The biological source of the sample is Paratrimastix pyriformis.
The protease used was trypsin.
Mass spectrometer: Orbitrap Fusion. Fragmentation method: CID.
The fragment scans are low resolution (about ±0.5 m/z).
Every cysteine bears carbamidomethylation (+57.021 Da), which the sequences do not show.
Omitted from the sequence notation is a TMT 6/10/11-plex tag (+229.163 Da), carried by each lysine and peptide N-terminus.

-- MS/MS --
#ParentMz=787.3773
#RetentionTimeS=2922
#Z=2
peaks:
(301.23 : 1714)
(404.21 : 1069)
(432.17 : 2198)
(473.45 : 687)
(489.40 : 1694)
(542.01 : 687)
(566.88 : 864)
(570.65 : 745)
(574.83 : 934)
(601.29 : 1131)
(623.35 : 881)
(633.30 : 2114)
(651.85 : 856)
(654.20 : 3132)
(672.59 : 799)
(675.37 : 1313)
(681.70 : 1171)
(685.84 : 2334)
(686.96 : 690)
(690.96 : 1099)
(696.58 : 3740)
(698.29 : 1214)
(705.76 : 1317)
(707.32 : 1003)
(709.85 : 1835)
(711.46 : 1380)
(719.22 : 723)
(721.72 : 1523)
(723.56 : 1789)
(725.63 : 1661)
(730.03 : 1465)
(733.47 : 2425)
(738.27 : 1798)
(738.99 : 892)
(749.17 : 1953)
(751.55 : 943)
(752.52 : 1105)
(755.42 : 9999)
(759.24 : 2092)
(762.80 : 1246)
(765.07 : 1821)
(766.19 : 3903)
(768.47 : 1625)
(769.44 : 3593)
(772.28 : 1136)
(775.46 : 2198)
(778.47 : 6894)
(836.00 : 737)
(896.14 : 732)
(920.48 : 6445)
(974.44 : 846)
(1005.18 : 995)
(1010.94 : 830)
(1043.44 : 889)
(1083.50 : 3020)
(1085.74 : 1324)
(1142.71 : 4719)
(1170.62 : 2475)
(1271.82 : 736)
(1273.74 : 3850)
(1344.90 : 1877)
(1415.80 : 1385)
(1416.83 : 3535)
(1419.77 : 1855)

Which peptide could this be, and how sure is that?
AMGGSTGEYSTQR (0.99)

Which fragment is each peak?
- precursor-H2O²⁺, 778.47
- b8, 920.48
- y11, 1142.71
- y12, 1273.74
- y5, 654.20
- b9, 1083.50
- b10, 1170.62
- b2, 432.17
- b5, 633.30
- b1, 301.23
- b3, 489.40
- y10, 1085.74
- y3 or a2, 404.21
- b11, 1271.82
- y4-H2O, 473.45

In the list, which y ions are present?
y5, y10, y11 and y12.

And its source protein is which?
CUB domain-containing protein (PAPYR_4106, A0ABQ8UKI4), residues 109 to 121.